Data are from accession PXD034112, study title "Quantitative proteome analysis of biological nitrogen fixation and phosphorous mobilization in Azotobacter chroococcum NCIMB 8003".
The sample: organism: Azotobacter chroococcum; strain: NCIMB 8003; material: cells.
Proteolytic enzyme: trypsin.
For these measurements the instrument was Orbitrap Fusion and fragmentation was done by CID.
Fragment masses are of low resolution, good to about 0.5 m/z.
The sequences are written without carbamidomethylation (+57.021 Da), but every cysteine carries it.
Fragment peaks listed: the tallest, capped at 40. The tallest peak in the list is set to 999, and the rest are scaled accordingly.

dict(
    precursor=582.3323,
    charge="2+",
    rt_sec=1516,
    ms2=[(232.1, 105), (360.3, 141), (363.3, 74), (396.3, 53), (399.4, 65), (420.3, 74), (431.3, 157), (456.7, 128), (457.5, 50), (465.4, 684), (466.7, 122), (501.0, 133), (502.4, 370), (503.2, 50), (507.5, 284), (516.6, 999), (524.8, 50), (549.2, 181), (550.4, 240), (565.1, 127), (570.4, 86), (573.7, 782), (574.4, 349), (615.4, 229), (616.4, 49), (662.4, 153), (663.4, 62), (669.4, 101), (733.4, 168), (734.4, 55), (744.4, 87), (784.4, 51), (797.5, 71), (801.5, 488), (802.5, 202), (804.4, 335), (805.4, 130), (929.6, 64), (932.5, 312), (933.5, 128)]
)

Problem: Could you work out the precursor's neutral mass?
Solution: 1162.650 Da [(m/z − 1.00728) × 2].

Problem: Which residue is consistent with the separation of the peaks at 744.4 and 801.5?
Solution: The residue matching the gap of 57.1 is glycine (G), residue mass 57.0.

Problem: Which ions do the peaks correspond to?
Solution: y2 +VN (232.1) | y3 +K (360.3) | y4 +A (431.3) | y5 +A (502.4) | y6 +L (615.4) | y7 +E (744.4) | y8 +G (801.5) | y9 +K (929.6) | y9 2+ (465.4) | y10 2+ +A (501.0) | b3 +YAK (363.3) | b4 +G (420.3) | b5 +E (549.2) | b6 +L (662.4) | b7 +A (733.4) | b8 +A (804.4) | b9 +K (932.5) | b10 2+ +V (516.6) | y8-NH3 (784.4) | precursor-H2O 2+ (573.7) | y5 isotope (503.2) | y6 isotope (616.4) | b6 isotope (663.4) | b7 isotope (734.4) | y8 isotope (802.5) | b8 isotope (805.4) | b9 isotope (933.5)

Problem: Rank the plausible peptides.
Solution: YAKGELAAKVN, 0.99

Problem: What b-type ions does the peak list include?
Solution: b3, b4, b5, b6, b7, b8, b9 and b10.

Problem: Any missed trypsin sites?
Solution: 2 skipped, after K3 and K9.